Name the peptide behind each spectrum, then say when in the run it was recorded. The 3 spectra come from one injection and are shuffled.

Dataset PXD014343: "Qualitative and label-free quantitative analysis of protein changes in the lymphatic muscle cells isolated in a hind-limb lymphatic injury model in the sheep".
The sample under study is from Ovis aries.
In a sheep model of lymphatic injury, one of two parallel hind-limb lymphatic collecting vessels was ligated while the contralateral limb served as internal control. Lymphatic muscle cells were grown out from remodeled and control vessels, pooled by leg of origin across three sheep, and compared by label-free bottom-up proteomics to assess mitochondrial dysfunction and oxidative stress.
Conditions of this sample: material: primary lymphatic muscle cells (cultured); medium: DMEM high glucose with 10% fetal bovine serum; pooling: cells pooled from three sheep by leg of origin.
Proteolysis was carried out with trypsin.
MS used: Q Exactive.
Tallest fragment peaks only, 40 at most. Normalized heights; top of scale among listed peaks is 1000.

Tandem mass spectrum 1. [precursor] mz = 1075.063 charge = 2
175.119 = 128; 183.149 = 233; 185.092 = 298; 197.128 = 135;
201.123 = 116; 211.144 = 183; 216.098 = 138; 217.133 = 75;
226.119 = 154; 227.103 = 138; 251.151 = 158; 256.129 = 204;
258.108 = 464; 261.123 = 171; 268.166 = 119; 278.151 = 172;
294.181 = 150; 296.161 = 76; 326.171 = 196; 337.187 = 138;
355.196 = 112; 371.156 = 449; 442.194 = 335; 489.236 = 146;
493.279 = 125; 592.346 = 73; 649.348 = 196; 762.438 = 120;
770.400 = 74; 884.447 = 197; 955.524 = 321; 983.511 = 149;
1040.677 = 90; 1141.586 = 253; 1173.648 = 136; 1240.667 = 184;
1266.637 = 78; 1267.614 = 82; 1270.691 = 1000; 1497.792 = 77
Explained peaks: y2 (294.181), y4 (493.279), y5 (592.346), y8 (983.511), y10 (1141.586), y11 (1240.667), y14 (1497.792), b2 (185.092), b3 (256.129), b4 (371.156), b5 (442.194), AAD internal (258.108), PLG internal (268.166), PLGS internal (355.196)
Match: (+42.01)-AAADAPLGSLVTGLYDVQAFK [99%]
RT (min): 108.2

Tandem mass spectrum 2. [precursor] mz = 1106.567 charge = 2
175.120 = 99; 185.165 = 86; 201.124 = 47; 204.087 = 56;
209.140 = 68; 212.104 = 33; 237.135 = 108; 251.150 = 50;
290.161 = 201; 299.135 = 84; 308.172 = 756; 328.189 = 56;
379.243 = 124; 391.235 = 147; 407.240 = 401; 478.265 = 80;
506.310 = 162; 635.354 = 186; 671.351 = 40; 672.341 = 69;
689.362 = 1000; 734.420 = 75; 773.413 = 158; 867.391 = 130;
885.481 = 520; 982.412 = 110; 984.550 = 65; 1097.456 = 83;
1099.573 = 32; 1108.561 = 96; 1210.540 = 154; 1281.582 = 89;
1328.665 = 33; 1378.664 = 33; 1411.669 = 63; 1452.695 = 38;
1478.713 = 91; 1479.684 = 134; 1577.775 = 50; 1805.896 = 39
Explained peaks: y3 (391.235), y4 (478.265), y6 (689.362), y8 (885.481), y9 (984.550), y10 (1099.573), y13 (1478.713), y14 (1577.775), y16 (1805.896), b3 (308.172), b4 (407.240), b5 (506.310), b6 (635.354), b7 (734.420), y6-H2O (671.351), y6-NH3 (672.341), b3-H2O (290.161), a4 (379.243), VT internal (201.124), HV-CO internal (209.140), PN internal (212.104), HV internal (237.135), LH internal (251.150), PNS internal (299.135), VVE internal (328.189)
Match: GLHVVEVTYDDVPVPNSPFK [99%]
RT (min): 76.3

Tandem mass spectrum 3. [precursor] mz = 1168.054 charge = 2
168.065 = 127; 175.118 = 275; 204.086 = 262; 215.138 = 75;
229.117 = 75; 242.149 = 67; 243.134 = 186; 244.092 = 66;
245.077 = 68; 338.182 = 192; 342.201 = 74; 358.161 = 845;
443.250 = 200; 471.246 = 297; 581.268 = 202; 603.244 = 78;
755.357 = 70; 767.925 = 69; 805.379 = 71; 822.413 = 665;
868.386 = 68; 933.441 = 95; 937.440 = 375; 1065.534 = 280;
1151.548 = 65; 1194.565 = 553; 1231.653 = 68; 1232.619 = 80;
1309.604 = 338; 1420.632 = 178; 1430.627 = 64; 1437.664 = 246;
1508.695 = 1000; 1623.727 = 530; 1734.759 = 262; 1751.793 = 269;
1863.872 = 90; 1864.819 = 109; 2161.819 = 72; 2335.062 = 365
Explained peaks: y1 (175.118), y2 (338.182), y4 (581.268), y6 (822.413), y7 (937.440), y8 (1065.534), y10 (1309.604), y11 (1437.664), y12 (1508.695), y13 (1623.727), y14 (1751.793), b2 (243.134), b3 (358.161), b4 (471.246), y6-NH3 (805.379), y11-NH3 (1420.632), y14-NH3 (1734.759), a2 (215.138), a4 (443.250), DL internal (229.117), LQ internal (242.149), QD internal (244.092), ED internal (245.077), DLL internal (342.201)
Match: LEDLLQDAQDEKDQLNEYR [99%]
RT (min): 66.4